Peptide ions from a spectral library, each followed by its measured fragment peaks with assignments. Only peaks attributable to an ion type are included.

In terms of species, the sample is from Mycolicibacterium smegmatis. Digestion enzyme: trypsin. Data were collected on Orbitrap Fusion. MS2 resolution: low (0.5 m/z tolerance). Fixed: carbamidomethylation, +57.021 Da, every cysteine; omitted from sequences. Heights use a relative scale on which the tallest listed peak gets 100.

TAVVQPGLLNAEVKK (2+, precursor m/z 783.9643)
129.1 12 y1-H2O
145.1 9 a2
147.2 6 y1
155.1 4 b2-H2O
173.1 40 b2
257.2 5 y2-H2O
272.2 54 b3
275.2 10 y2
343.2 12 a4
371.2 20 b4
503.3 6 y4
534.9 16 y10 2+
688.6 8 y6
971.6 8 y9
972.8 4 y9 13C
1068.7 100 y10
1069.8 24 y10 13C
1178.7 5 y11-H2O
1179.8 16 y11-NH3
1180.7 10 y11-NH3 13C
1196.8 12 y11
1295.8 13 y12
1296.6 5 y12 13C
Est. probability: 0.99